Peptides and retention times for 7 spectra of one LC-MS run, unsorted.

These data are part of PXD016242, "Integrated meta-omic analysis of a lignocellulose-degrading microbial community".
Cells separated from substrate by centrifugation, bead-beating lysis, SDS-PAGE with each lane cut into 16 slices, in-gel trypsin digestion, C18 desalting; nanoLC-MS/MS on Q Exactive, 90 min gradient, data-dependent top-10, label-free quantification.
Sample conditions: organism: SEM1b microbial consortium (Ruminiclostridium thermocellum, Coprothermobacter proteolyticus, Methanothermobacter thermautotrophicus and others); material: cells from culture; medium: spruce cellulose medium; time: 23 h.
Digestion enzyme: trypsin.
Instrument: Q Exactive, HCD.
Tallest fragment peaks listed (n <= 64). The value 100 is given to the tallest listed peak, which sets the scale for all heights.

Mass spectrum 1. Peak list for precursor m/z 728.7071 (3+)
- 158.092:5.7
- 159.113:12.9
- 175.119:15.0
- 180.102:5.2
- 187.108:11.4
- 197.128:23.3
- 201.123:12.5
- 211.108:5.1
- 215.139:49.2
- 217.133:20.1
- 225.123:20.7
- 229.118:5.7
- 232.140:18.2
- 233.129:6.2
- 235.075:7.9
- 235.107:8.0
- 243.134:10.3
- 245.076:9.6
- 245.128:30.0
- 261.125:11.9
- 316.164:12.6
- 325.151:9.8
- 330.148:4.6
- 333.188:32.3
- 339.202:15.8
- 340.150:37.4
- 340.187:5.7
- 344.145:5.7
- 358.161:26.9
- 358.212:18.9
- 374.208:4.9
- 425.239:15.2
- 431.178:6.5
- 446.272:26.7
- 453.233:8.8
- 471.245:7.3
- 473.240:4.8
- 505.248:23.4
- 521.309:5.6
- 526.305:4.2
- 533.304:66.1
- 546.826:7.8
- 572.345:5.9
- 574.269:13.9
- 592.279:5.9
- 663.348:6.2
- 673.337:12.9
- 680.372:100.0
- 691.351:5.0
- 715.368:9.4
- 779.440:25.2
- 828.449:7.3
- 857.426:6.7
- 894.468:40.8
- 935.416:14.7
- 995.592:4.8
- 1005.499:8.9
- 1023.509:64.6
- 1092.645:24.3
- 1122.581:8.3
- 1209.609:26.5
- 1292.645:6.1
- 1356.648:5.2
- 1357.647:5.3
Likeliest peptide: Q[Deamidated]IDLPFLM[Oxidation]SVEDVFSITGR
Confidence: 99%
Other candidates: n/a
Matched peaks:
- 158.092:5.7 <y1-NH3>
- 159.113:12.9 <internal SV-CO>
- 175.119:15.0 <y1>
- 180.102:5.2 <unknown>
- 187.108:11.4 <internal SV>
- 197.128:23.3 <unknown>
- 201.123:12.5 <internal SI>
- 211.108:5.1 <unknown>
- 215.139:49.2 <a2>
- 217.133:20.1 <internal PF-CO>
- 225.123:20.7 <b2-H2O>
- 229.118:5.7 <internal ID>
- 232.140:18.2 <y2>
- 233.129:6.2 <unknown>
- 235.075:7.9 <internal M[Oxidation]S>
- 235.107:8.0 <internal FS>
- 243.134:10.3 <b2>
- 245.076:9.6 <internal ED>
- 245.128:30.0 <internal PF>
- 261.125:11.9 <internal LM[Oxidation]>
- 316.164:12.6 <y3-NH3>
- 325.151:9.8 <unknown>
- 330.148:4.6 <unknown>
- 333.188:32.3 <y3>
- 339.202:15.8 <unknown>
- 340.150:37.4 <b3-H2O>
- 340.187:5.7 <unknown>
- 344.145:5.7 <internal VED>
- 358.161:26.9 <b3>
- 358.212:18.9 <internal LPF>
- 374.208:4.9 <unknown>
- 425.239:15.2 <unknown>
- 431.178:6.5 <internal SVED>
- 446.272:26.7 <y4>
- 453.233:8.8 <b4-H2O>
- 471.245:7.3 <b4>
- 473.240:4.8 <internal DLPF>
- 505.248:23.4 <internal PFLM[Oxidation]>
- 521.309:5.6 <unknown>
- 526.305:4.2 <unknown>
- 533.304:66.1 <y5>
- 546.826:7.8 <unknown>
- 572.345:5.9 <unknown>
- 574.269:13.9 <unknown>
- 592.279:5.9 <internal PFLM[Oxidation]S>
- 663.348:6.2 <y6-NH3>
- 673.337:12.9 <unknown>
- 680.372:100.0 <y6>
- 691.351:5.0 <internal PFLM[Oxidation]SV>
- 715.368:9.4 <b6>
- 779.440:25.2 <y7>
- 828.449:7.3 <b7>
- 857.426:6.7 <y15 2+>
- 894.468:40.8 <y8>
- 935.416:14.7 <unknown>
- 995.592:4.8 <unknown>
- 1005.499:8.9 <y9-H2O>
- 1023.509:64.6 <y9>
- 1092.645:24.3 <unknown>
- 1122.581:8.3 <y10>
- 1209.609:26.5 <y11>
- 1292.645:6.1 <y12-CH4SO>
- 1356.648:5.2 <y12>
- 1357.647:5.3 <y12 isotope>
Eluted at 80.9 min

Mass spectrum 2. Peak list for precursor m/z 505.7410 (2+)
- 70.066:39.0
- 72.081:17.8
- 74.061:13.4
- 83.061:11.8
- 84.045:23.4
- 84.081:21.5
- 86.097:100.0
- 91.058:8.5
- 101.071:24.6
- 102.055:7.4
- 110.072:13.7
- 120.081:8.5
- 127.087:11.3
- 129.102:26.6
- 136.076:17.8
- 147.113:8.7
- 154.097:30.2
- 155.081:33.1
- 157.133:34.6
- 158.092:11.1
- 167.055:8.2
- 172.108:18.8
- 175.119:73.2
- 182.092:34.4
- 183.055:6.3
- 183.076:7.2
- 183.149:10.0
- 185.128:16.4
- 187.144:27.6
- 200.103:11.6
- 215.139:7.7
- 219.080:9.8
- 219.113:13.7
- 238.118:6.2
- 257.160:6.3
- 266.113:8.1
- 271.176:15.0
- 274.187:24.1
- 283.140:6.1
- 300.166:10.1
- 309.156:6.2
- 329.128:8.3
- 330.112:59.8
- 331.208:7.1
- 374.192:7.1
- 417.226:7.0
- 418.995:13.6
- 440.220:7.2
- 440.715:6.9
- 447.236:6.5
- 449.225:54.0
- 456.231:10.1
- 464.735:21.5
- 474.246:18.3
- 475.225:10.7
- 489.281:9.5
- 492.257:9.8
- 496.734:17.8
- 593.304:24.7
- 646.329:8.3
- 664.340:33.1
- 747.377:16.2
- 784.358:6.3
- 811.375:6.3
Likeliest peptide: QAM[Oxidation]ATW[Dioxidation]VR
Confidence: 90%
Other candidates: n/a
Matched peaks:
- 70.066:39.0 <unknown>
- 72.081:17.8 <imm. V>
- 74.061:13.4 <imm. T>
- 83.061:11.8 <unknown>
- 84.045:23.4 <imm. Q-NH3>
- 84.081:21.5 <unknown>
- 86.097:100.0 <unknown>
- 91.058:8.5 <unknown>
- 101.071:24.6 <a1>
- 102.055:7.4 <unknown>
- 110.072:13.7 <unknown>
- 120.081:8.5 <unknown>
- 127.087:11.3 <unknown>
- 129.102:26.6 <unknown>
- 136.076:17.8 <unknown>
- 147.113:8.7 <unknown>
- 154.097:30.2 <unknown>
- 155.081:33.1 <unknown>
- 157.133:34.6 <unknown>
- 158.092:11.1 <y1-NH3>
- 167.055:8.2 <unknown>
- 172.108:18.8 <a2>
- 175.119:73.2 <y1>
- 182.092:34.4 <b2-H2O>
- 183.055:6.3 <unknown>
- 183.076:7.2 <b2-NH3>
- 183.149:10.0 <unknown>
- 185.128:16.4 <unknown>
- 187.144:27.6 <unknown>
- 200.103:11.6 <b2>
- 215.139:7.7 <unknown>
- 219.080:9.8 <unknown>
- 219.113:13.7 <unknown>
- 238.118:6.2 <unknown>
- 257.160:6.3 <y2-NH3>
- 266.113:8.1 <unknown>
- 271.176:15.0 <unknown>
- 274.187:24.1 <y2>
- 283.140:6.1 <b3-CH4SO>
- 300.166:10.1 <unknown>
- 309.156:6.2 <unknown>
- 329.128:8.3 <b3-H2O>
- 330.112:59.8 <b3-NH3>
- 331.208:7.1 <unknown>
- 374.192:7.1 <unknown>
- 417.226:7.0 <unknown>
- 418.995:13.6 <unknown>
- 440.220:7.2 <unknown>
- 440.715:6.9 <unknown>
- 447.236:6.5 <unknown>
- 449.225:54.0 <unknown>
- 456.231:10.1 <unknown>
- 464.735:21.5 <unknown>
- 474.246:18.3 <y3-H2O>
- 475.225:10.7 <y3-NH3>
- 489.281:9.5 <unknown>
- 492.257:9.8 <y3>
- 496.734:17.8 <precursor-H2O 2+>
- 593.304:24.7 <y4>
- 646.329:8.3 <y5-H2O>
- 664.340:33.1 <y5>
- 747.377:16.2 <y6-CH4SO>
- 784.358:6.3 <unknown>
- 811.375:6.3 <y6>
Eluted at 17.9 min

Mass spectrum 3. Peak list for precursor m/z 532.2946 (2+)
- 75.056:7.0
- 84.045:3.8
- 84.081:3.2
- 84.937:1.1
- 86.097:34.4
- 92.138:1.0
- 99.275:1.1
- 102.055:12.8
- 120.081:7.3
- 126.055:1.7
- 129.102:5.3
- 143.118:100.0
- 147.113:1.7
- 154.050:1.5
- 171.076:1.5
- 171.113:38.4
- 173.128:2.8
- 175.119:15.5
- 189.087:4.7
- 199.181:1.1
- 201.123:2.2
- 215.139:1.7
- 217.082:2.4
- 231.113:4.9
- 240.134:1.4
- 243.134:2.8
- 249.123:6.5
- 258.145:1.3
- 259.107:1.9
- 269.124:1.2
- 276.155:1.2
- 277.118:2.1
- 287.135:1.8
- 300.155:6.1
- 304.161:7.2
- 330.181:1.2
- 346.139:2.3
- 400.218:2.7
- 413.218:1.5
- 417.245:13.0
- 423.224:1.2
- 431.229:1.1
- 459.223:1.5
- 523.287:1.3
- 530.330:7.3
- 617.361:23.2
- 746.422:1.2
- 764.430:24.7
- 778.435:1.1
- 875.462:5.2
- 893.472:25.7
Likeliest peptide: GIEFSLLQ[Deamidated]R
Confidence: 99%
Other candidates: n/a
Matched peaks:
- 75.056:7.0 <unknown>
- 84.045:3.8 <imm. E-H2O>
- 84.081:3.2 <unknown>
- 84.937:1.1 <unknown>
- 86.097:34.4 <imm. L/I>
- 92.138:1.0 <unknown>
- 99.275:1.1 <unknown>
- 102.055:12.8 <imm. E>
- 120.081:7.3 <imm. F>
- 126.055:1.7 <unknown>
- 129.102:5.3 <unknown>
- 143.118:100.0 <a2>
- 147.113:1.7 <unknown>
- 154.050:1.5 <unknown>
- 171.076:1.5 <unknown>
- 171.113:38.4 <b2>
- 173.128:2.8 <internal SL-CO>
- 175.119:15.5 <y1>
- 189.087:4.7 <unknown>
- 199.181:1.1 <unknown>
- 201.123:2.2 <internal SL>
- 215.139:1.7 <internal IE-CO>
- 217.082:2.4 <unknown>
- 231.113:4.9 <unknown>
- 240.134:1.4 <unknown>
- 243.134:2.8 <internal IE>
- 249.123:6.5 <internal EF-CO>
- 258.145:1.3 <unknown>
- 259.107:1.9 <internal EF-H2O>
- 269.124:1.2 <unknown>
- 276.155:1.2 <unknown>
- 277.118:2.1 <internal EF>
- 287.135:1.8 <y2-NH3>
- 300.155:6.1 <b3>
- 304.161:7.2 <y2>
- 330.181:1.2 <unknown>
- 346.139:2.3 <unknown>
- 400.218:2.7 <y3-NH3>
- 413.218:1.5 <unknown>
- 417.245:13.0 <y3>
- 423.224:1.2 <unknown>
- 431.229:1.1 <unknown>
- 459.223:1.5 <unknown>
- 523.287:1.3 <precursor-H2O 2+>
- 530.330:7.3 <y4>
- 617.361:23.2 <y5>
- 746.422:1.2 <y6-H2O>
- 764.430:24.7 <y6>
- 778.435:1.1 <unknown>
- 875.462:5.2 <y7-H2O>
- 893.472:25.7 <y7>
Eluted at 43.9 min

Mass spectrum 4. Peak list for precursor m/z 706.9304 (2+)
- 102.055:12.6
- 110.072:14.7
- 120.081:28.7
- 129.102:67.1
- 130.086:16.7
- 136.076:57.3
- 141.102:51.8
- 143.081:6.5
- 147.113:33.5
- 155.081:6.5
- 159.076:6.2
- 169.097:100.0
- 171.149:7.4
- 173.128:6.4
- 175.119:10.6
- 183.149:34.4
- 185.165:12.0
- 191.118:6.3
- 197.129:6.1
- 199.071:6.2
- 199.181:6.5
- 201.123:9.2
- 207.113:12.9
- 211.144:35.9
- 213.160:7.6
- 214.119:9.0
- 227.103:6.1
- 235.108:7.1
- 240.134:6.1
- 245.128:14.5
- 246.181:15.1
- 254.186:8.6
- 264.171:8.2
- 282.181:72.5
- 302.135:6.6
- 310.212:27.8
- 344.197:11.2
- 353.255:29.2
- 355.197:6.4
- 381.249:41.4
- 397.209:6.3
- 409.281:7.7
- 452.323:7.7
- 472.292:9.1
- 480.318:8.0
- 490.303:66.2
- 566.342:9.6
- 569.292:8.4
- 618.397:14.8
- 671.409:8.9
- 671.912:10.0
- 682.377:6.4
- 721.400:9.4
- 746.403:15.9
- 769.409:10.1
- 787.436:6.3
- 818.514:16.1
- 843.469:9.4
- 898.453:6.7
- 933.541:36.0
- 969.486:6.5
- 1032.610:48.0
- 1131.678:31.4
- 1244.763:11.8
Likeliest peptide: APIVVN[Deamidated]SIKPFVK
Confidence: 99%
Other candidates: n/a
Matched peaks:
- 102.055:12.6 <unknown>
- 110.072:14.7 <unknown>
- 120.081:28.7 <imm. F>
- 129.102:67.1 <y1-H2O>
- 130.086:16.7 <y1-NH3>
- 136.076:57.3 <unknown>
- 141.102:51.8 <a2>
- 143.081:6.5 <unknown>
- 147.113:33.5 <y1>
- 155.081:6.5 <unknown>
- 159.076:6.2 <unknown>
- 169.097:100.0 <b2>
- 171.149:7.4 <unknown>
- 173.128:6.4 <internal SI-CO>
- 175.119:10.6 <unknown>
- 183.149:34.4 <internal PI-CO>
- 185.165:12.0 <internal IV-CO>
- 191.118:6.3 <unknown>
- 197.129:6.1 <unknown>
- 199.071:6.2 <unknown>
- 199.181:6.5 <unknown>
- 201.123:9.2 <internal SI>
- 207.113:12.9 <unknown>
- 211.144:35.9 <internal PI>
- 213.160:7.6 <internal IV>
- 214.119:9.0 <unknown>
- 227.103:6.1 <unknown>
- 235.108:7.1 <unknown>
- 240.134:6.1 <unknown>
- 245.128:14.5 <internal PF>
- 246.181:15.1 <y2>
- 254.186:8.6 <a3>
- 264.171:8.2 <b3-H2O>
- 282.181:72.5 <b3>
- 302.135:6.6 <internal VN[Deamidated]S>
- 310.212:27.8 <internal PIV>
- 344.197:11.2 <internal PFV>
- 353.255:29.2 <a4>
- 355.197:6.4 <unknown>
- 381.249:41.4 <b4>
- 397.209:6.3 <unknown>
- 409.281:7.7 <internal PIVV>
- 452.323:7.7 <a5>
- 472.292:9.1 <y4-H2O>
- 480.318:8.0 <b5>
- 490.303:66.2 <y4>
- 566.342:9.6 <y10 2+>
- 569.292:8.4 <unknown>
- 618.397:14.8 <y5>
- 671.409:8.9 <y12 2+>
- 671.912:10.0 <y12 2+ isotope>
- 682.377:6.4 <b7>
- 721.400:9.4 <unknown>
- 746.403:15.9 <unknown>
- 769.409:10.1 <unknown>
- 787.436:6.3 <unknown>
- 818.514:16.1 <y7>
- 843.469:9.4 <unknown>
- 898.453:6.7 <unknown>
- 933.541:36.0 <y8>
- 969.486:6.5 <unknown>
- 1032.610:48.0 <y9>
- 1131.678:31.4 <y10>
- 1244.763:11.8 <y11>
Eluted at 36.6 min

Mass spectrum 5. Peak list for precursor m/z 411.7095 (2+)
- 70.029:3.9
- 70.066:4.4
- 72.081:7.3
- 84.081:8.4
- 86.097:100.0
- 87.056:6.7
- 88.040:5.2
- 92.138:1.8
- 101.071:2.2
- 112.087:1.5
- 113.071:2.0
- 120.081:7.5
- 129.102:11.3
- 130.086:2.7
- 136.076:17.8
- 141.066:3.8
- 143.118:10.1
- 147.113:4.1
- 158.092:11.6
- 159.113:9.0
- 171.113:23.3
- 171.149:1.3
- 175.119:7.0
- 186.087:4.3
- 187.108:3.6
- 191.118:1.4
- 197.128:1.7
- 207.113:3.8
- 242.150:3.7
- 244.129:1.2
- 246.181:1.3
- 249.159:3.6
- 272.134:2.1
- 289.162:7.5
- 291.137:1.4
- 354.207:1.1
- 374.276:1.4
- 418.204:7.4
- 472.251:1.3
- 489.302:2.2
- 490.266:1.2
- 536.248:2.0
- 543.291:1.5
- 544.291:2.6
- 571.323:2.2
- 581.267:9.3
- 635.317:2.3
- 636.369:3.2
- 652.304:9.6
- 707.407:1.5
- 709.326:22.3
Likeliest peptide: LGAYQ[Deamidated]NR
Confidence: 99%
Other candidates: n/a
Matched peaks:
- 70.029:3.9 <unknown>
- 70.066:4.4 <unknown>
- 72.081:7.3 <unknown>
- 84.081:8.4 <unknown>
- 86.097:100.0 <imm. L/I>
- 87.056:6.7 <imm. N>
- 88.040:5.2 <unknown>
- 92.138:1.8 <unknown>
- 101.071:2.2 <unknown>
- 112.087:1.5 <imm. R-NH3>
- 113.071:2.0 <unknown>
- 120.081:7.5 <unknown>
- 129.102:11.3 <unknown>
- 130.086:2.7 <unknown>
- 136.076:17.8 <imm. Y>
- 141.066:3.8 <unknown>
- 143.118:10.1 <a2>
- 147.113:4.1 <unknown>
- 158.092:11.6 <y1-NH3>
- 159.113:9.0 <unknown>
- 171.113:23.3 <b2>
- 171.149:1.3 <unknown>
- 175.119:7.0 <y1>
- 186.087:4.3 <unknown>
- 187.108:3.6 <unknown>
- 191.118:1.4 <unknown>
- 197.128:1.7 <unknown>
- 207.113:3.8 <unknown>
- 242.150:3.7 <b3>
- 244.129:1.2 <unknown>
- 246.181:1.3 <unknown>
- 249.159:3.6 <unknown>
- 272.134:2.1 <y2-NH3>
- 289.162:7.5 <y2>
- 291.137:1.4 <y4 2+>
- 354.207:1.1 <unknown>
- 374.276:1.4 <unknown>
- 418.204:7.4 <y3>
- 472.251:1.3 <unknown>
- 489.302:2.2 <unknown>
- 490.266:1.2 <unknown>
- 536.248:2.0 <unknown>
- 543.291:1.5 <unknown>
- 544.291:2.6 <unknown>
- 571.323:2.2 <unknown>
- 581.267:9.3 <y4>
- 635.317:2.3 <unknown>
- 636.369:3.2 <unknown>
- 652.304:9.6 <y5>
- 707.407:1.5 <unknown>
- 709.326:22.3 <y6>
Eluted at 13.3 min

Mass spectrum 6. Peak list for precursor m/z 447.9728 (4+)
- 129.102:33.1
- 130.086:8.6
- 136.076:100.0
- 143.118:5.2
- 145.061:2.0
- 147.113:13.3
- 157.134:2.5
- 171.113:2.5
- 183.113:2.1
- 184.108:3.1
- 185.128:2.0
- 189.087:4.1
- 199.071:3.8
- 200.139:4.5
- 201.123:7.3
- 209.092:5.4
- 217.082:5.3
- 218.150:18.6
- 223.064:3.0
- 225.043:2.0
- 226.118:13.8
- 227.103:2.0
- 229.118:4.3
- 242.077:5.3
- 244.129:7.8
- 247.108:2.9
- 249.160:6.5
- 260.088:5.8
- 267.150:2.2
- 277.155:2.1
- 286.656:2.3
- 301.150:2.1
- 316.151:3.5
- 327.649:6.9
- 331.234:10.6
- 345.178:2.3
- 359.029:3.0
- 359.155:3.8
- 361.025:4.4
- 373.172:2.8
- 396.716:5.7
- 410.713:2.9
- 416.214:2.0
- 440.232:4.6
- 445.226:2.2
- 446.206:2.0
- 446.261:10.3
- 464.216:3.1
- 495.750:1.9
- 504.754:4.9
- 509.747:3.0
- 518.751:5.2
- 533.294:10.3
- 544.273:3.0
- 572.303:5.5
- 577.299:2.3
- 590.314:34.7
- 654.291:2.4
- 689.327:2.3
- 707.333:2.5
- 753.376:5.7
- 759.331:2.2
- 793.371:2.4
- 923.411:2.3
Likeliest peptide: DKN[Deamidated]GKYISEYGSDLAK
Confidence: 98%
Other candidates: n/a
Matched peaks:
- 129.102:33.1 <y1-H2O>
- 130.086:8.6 <y1-NH3>
- 136.076:100.0 <imm. Y>
- 143.118:5.2 <unknown>
- 145.061:2.0 <internal GS>
- 147.113:13.3 <y1>
- 157.134:2.5 <internal LA-CO>
- 171.113:2.5 <unknown>
- 183.113:2.1 <unknown>
- 184.108:3.1 <unknown>
- 185.128:2.0 <internal LA>
- 189.087:4.1 <internal SE-CO>
- 199.071:3.8 <internal SE-H2O>
- 200.139:4.5 <y2-H2O>
- 201.123:7.3 <y2-NH3>
- 209.092:5.4 <unknown>
- 217.082:5.3 <internal SE>
- 218.150:18.6 <y2>
- 223.064:3.0 <unknown>
- 225.043:2.0 <unknown>
- 226.118:13.8 <b2-H2O>
- 227.103:2.0 <b2-NH3>
- 229.118:4.3 <internal DL>
- 242.077:5.3 <internal GSD-H2O>
- 244.129:7.8 <b2>
- 247.108:2.9 <unknown>
- 249.160:6.5 <internal YI-CO>
- 260.088:5.8 <internal GSD>
- 267.150:2.2 <y5 2+>
- 277.155:2.1 <internal YI>
- 286.656:2.3 <y6-H2O 2+>
- 301.150:2.1 <internal KN[Deamidated]G>
- 316.151:3.5 <internal SDL>
- 327.649:6.9 <unknown>
- 331.234:10.6 <y3>
- 345.178:2.3 <unknown>
- 359.029:3.0 <unknown>
- 359.155:3.8 <b3>
- 361.025:4.4 <unknown>
- 373.172:2.8 <internal GSDL>
- 396.716:5.7 <unknown>
- 410.713:2.9 <b7 2+>
- 416.214:2.0 <unknown>
- 440.232:4.6 <unknown>
- 445.226:2.2 <b8-H2O 2+>
- 446.206:2.0 <unknown>
- 446.261:10.3 <y4>
- 464.216:3.1 <internal N[Deamidated]GKY>
- 495.750:1.9 <unknown>
- 504.754:4.9 <unknown>
- 509.747:3.0 <b9-H2O 2+>
- 518.751:5.2 <b9 2+>
- 533.294:10.3 <y5>
- 544.273:3.0 <b5>
- 572.303:5.5 <y6-H2O>
- 577.299:2.3 <unknown>
- 590.314:34.7 <y6>
- 654.291:2.4 <unknown>
- 689.327:2.3 <b6-H2O>
- 707.333:2.5 <b6>
- 753.376:5.7 <y7>
- 759.331:2.2 <unknown>
- 793.371:2.4 <unknown>
- 923.411:2.3 <unknown>
Eluted at 22.7 min

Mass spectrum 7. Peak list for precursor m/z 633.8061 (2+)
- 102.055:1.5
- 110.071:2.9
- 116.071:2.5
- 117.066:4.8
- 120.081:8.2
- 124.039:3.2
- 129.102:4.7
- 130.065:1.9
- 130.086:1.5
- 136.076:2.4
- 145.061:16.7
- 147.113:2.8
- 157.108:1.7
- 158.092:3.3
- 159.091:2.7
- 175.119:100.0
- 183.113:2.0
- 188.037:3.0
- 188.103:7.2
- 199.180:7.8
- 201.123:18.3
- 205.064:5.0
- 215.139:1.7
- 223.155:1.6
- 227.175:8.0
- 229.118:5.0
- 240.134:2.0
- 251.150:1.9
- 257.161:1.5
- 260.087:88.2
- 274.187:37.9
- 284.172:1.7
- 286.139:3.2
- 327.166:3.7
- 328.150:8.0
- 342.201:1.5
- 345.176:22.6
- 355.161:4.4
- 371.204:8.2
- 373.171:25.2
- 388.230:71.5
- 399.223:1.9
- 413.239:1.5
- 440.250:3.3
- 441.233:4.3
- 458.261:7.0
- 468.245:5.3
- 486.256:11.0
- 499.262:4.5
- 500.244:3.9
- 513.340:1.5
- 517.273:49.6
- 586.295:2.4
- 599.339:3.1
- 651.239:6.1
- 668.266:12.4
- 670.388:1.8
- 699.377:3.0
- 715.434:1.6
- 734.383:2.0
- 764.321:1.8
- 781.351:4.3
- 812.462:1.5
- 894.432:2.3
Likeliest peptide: SGDILLC[Trioxidation]ENVR
Confidence: 90%
Other candidates: n/a
Matched peaks:
- 102.055:1.5 <imm. E>
- 110.071:2.9 <unknown>
- 116.071:2.5 <unknown>
- 117.066:4.8 <a2>
- 120.081:8.2 <unknown>
- 124.039:3.2 <unknown>
- 129.102:4.7 <unknown>
- 130.065:1.9 <unknown>
- 130.086:1.5 <unknown>
- 136.076:2.4 <unknown>
- 145.061:16.7 <b2>
- 147.113:2.8 <unknown>
- 157.108:1.7 <y1-H2O>
- 158.092:3.3 <y1-NH3>
- 159.091:2.7 <unknown>
- 175.119:100.0 <y1>
- 183.113:2.0 <unknown>
- 188.037:3.0 <unknown>
- 188.103:7.2 <unknown>
- 199.180:7.8 <internal IL-CO>
- 201.123:18.3 <internal DI-CO>
- 205.064:5.0 <unknown>
- 215.139:1.7 <unknown>
- 223.155:1.6 <unknown>
- 227.175:8.0 <internal IL>
- 229.118:5.0 <internal DI>
- 240.134:2.0 <unknown>
- 251.150:1.9 <unknown>
- 257.161:1.5 <y2-NH3>
- 260.087:88.2 <b3>
- 274.187:37.9 <y2>
- 284.172:1.7 <unknown>
- 286.139:3.2 <internal GDI>
- 327.166:3.7 <unknown>
- 328.150:8.0 <unknown>
- 342.201:1.5 <internal DIL>
- 345.176:22.6 <a4>
- 355.161:4.4 <b4-H2O>
- 371.204:8.2 <y3-NH3>
- 373.171:25.2 <b4>
- 388.230:71.5 <y3>
- 399.223:1.9 <internal GDIL>
- 413.239:1.5 <unknown>
- 440.250:3.3 <unknown>
- 441.233:4.3 <unknown>
- 458.261:7.0 <a5>
- 468.245:5.3 <b5-H2O>
- 486.256:11.0 <b5>
- 499.262:4.5 <y4-H2O>
- 500.244:3.9 <y4-NH3>
- 513.340:1.5 <unknown>
- 517.273:49.6 <y4>
- 586.295:2.4 <unknown>
- 599.339:3.1 <b6>
- 651.239:6.1 <y5-NH3>
- 668.266:12.4 <y5>
- 670.388:1.8 <unknown>
- 699.377:3.0 <unknown>
- 715.434:1.6 <unknown>
- 734.383:2.0 <unknown>
- 764.321:1.8 <y6-NH3>
- 781.351:4.3 <y6>
- 812.462:1.5 <unknown>
- 894.432:2.3 <y7>
Eluted at 38.2 min